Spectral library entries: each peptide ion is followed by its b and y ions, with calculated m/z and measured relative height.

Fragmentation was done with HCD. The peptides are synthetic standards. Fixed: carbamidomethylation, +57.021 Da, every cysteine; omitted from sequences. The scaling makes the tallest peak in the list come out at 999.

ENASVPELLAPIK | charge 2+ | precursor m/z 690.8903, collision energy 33
147.113 72 [y_1]
244.093 187 [b_2]
260.197 16 [y_2]
315.130 91 [b_3]
357.250 418 [y_3]
402.162 60 [b_4]
428.287 200 [y_4]
440.779 108 [y_8(2+)]
490.313 8 [y_9(2+)]
501.230 18 [b_5]
541.371 61 [y_5]
654.455 68 [y_6]
783.497 26 [y_7]
880.550 999 [y_8]
979.619 90 [y_9]
1066.651 111 [y_10]
1137.688 63 [y_11]
1251.731 3 [y_12]

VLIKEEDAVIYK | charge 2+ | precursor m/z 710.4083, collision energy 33
147.113 563 [y_1]
213.160 713 [b_2]
310.176 999 [y_2]
326.244 68 [b_3]
423.260 254 [y_3]
547.790 408 [y_9(2+)]
583.381 92 [b_5]
593.366 62 [y_5]
604.332 316 [y_10(2+)]
660.874 110 [y_11(2+)]
827.451 103 [b_7]
837.435 135 [y_7]
898.488 373 [b_8]
966.478 477 [y_8]
997.556 373 [b_9]
1094.573 386 [y_9]
1110.641 206 [b_10]
1207.657 188 [y_10]

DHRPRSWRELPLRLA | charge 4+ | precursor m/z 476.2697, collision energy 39
203.139 92 [y_2]
253.093 398 [b_2]
285.192 172 [y_5(2+)]
323.206 57 [y_8(3+)]
359.240 101 [y_3]
407.539 93 [b_9(3+)]
445.234 149 [b_10(3+)]
498.628 504 [y_12(3+)]
515.280 138 [b_12(3+)]
569.377 999 [y_5]
577.346 93 [y_9(2+)]
620.862 116 [y_10(2+)]
682.461 115 [y_6]
811.504 80 [y_7]

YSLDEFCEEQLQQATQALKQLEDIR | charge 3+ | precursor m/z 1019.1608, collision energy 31
175.119 127 [y_1]
251.103 356 [b_2]
288.203 999 [y_2]
364.187 17 [b_3]
403.230 99 [y_3]
451.259 24 [y_7(2+)]
479.214 223 [b_4]
507.801 13 [y_8(2+)]
532.273 79 [y_4]
543.319 27 [y_9(2+)]
607.349 23 [y_10(2+)]
608.256 97 [b_5]
645.357 124 [y_5]
657.872 65 [y_11(2+)]
693.391 77 [y_12(2+)]
757.420 108 [y_13(2+)]
773.415 193 [y_6]
821.450 145 [y_14(2+)]
877.992 170 [y_15(2+)]
901.510 152 [y_7]
915.355 18 [b_7]
942.021 136 [y_16(2+)]
1006.542 198 [y_17(2+)]
1014.594 87 [y_8]
1044.398 13 [b_8]
1071.063 234 [y_18(2+)]
1085.631 110 [y_9]
1151.079 430 [y_19(2+)]
1173.440 11 [b_9]
1213.690 73 [y_10]
1224.613 323 [y_20(2+)]
1289.134 129 [y_21(2+)]
1301.499 14 [b_10]
1314.738 110 [y_11]
1346.648 196 [y_22(2+)]
1385.775 96 [y_12]
1414.583 11 [b_11]
1513.833 71 [y_13]
1641.892 48 [y_14]
1754.976 17 [y_15]

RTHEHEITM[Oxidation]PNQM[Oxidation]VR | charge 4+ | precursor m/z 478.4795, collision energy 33
175.119 240 [y_1]
262.632 39 [b_4(2+)]
274.187 122 [y_2]
331.162 260 [b_5(2+)]
335.502 56 [b_8(3+)]
380.692 89 [y_6(2+)]
384.514 50 [b_9(3+)]
395.215 146 [b_3]
395.683 999 [b_6(2+)]
421.223 181 [y_3]
452.225 502 [b_7(2+)]
454.210 150 [y_7(2+)]
502.749 458 [b_8(2+)]
524.258 216 [b_4]
549.281 334 [y_4]
576.267 375 [b_9(2+)]
661.316 258 [b_5]
663.324 130 [y_5]
760.377 226 [y_6]
790.359 130 [b_6]

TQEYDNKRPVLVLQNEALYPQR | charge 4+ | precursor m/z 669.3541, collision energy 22
175.119 25 [y_1]
200.619 129 [y_3(2+)]
230.114 51 [b_2]
282.150 176 [y_4(2+)]
303.178 21 [y_2]
338.692 72 [y_5(2+)]
359.156 21 [b_3]
374.211 55 [y_6(2+)]
400.230 891 [y_3]
438.732 12 [y_7(2+)]
481.925 9 [b_12(3+)]
495.754 41 [y_8(2+)]
518.246 10 [b_8(2+)]
519.619 50 [b_13(3+)]
559.783 26 [y_9(2+)]
562.305 178 [b_14(3+)]
563.294 999 [y_4]
600.320 293 [b_15(3+)]
616.307 16 [b_10(2+)]
637.246 11 [b_5]
643.334 847 [b_16(3+)]
667.013 343 [b_17(3+)]
672.849 35 [b_11(2+)]
676.378 826 [y_5]
704.708 43 [b_18(3+)]
722.383 218 [b_12(2+)]
747.415 596 [y_6]
759.062 11 [b_19(3+)]
778.925 309 [b_13(2+)]
842.954 476 [b_14(2+)]
876.457 71 [y_7]
899.976 254 [b_15(2+)]
964.497 232 [b_16(2+)]
990.500 77 [y_8]
1000.016 392 [b_17(2+)]
1056.558 211 [b_18(2+)]
1138.089 31 [b_19(2+)]

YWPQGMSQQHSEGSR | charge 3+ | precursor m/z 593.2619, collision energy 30
175.119 49 [y_1]
319.172 55 [y_3]
350.150 190 [b_2]
508.231 87 [y_9(2+)]
535.247 140 [y_5]
573.751 25 [y_10(2+)]
602.262 266 [y_11(2+)]
666.292 121 [y_12(2+)]
672.306 124 [y_6]
714.818 999 [y_13(2+)]
800.365 39 [y_7]
928.423 42 [y_8]
1015.455 82 [y_9]
1146.496 19 [y_10]
1203.517 148 [y_11]

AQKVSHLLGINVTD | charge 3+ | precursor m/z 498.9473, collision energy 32
110.071 29 [imm H]
134.045 371 [y_1]
200.103 213 [b_2]
235.092 586 [y_2]
326.182 40 [b_6(2+)]
328.198 20 [b_3]
382.724 63 [b_7(2+)]
427.266 50 [b_4]
439.266 73 [b_8(2+)]
467.777 349 [b_9(2+)]
514.298 27 [b_5]
524.319 285 [b_10(2+)]
581.341 999 [b_11(2+)]
630.875 126 [b_12(2+)]
648.370 21 [y_12(2+)]
651.357 62 [b_6]
764.441 84 [b_7]
877.525 83 [b_8]
934.547 101 [b_9]
1047.631 69 [b_10]
1161.674 80 [b_11]

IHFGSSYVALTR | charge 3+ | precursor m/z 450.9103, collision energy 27
175.119 62 [y_1]
195.129 6 [y_3(2+)]
230.648 24 [y_4(2+)]
251.150 81 [b_2]
276.167 144 [y_2]
280.182 35 [y_5(2+)]
389.251 318 [y_3]
396.687 14 [b_7(2+)]
398.219 40 [b_3]
446.222 12 [b_8(2+)]
455.240 17 [b_4]
460.288 999 [y_4]
542.272 30 [b_5]
559.356 300 [y_5]
629.304 150 [b_6]
722.420 19 [y_6]
792.367 331 [b_7]
891.436 64 [b_8]
962.473 19 [b_9]

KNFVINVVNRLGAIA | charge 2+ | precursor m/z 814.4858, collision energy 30
203.139 182 [y_2]
243.145 94 [b_2]
390.214 231 [b_3]
489.282 299 [b_4]
602.366 286 [b_5]
649.391 231 [b_11(2+)]
677.901 107 [b_12(2+)]
713.420 636 [b_13(2+)]
714.426 300 [y_7]
769.962 657 [b_14(2+)]
813.494 608 [y_8]
815.477 237 [b_7]
912.562 318 [y_9]
1026.605 960 [y_10]
1139.690 999 [y_11]
1238.758 346 [y_12]
1385.826 247 [y_13]

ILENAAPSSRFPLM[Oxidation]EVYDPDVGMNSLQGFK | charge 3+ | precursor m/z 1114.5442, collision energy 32
147.113 128 [y_1]
227.175 382 [b_2]
351.203 284 [y_3]
356.218 85 [b_3]
479.261 225 [y_4]
541.298 207 [b_5]
592.345 131 [y_5]
612.335 127 [b_6]
646.819 128 [y_12(2+)]
679.377 100 [y_6]
772.401 90 [b_14(2+)]
793.420 131 [y_7]
924.461 69 [y_8]
981.482 382 [y_9]
1080.551 235 [y_10]
1186.621 118 [b_11]
1292.630 999 [y_12]
1365.649 150 [y_24(2+)]
1375.644 266 [b_25(2+)]
1407.657 121 [y_13]
1570.721 142 [y_14]

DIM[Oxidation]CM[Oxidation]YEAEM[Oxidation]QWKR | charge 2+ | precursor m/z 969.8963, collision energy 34
175.119 999 [y_1]
229.118 506 [b_2]
303.214 268 [y_2]
376.154 387 [b_3]
489.293 212 [y_3]
536.184 92 [b_4]
617.352 128 [y_4]
764.387 73 [y_5]

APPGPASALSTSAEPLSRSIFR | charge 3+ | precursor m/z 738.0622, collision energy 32
169.097 185 [b_2]
175.119 77 [y_1]
266.150 25 [b_3]
323.171 52 [b_4]
488.290 89 [y_8(2+)]
491.261 21 [b_6]
682.370 187 [y_12(2+)]
725.886 51 [y_13(2+)]
782.428 65 [y_14(2+)]
817.947 68 [y_15(2+)]
861.463 92 [y_16(2+)]
896.981 37 [y_17(2+)]
945.508 162 [y_18(2+)]
946.000 100 [b_20(2+)]
974.018 142 [y_19(2+)]
1022.545 999 [y_20(2+)]

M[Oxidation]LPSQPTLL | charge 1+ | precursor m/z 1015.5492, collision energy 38
132.102 36 [y_1]
245.186 505 [y_2]
261.127 921 [b_2]
346.234 118 [y_3]
358.180 488 [b_3]
443.286 999 [y_4]
445.212 78 [b_4]
571.345 24 [y_5]
573.270 56 [b_5]
755.430 49 [y_7]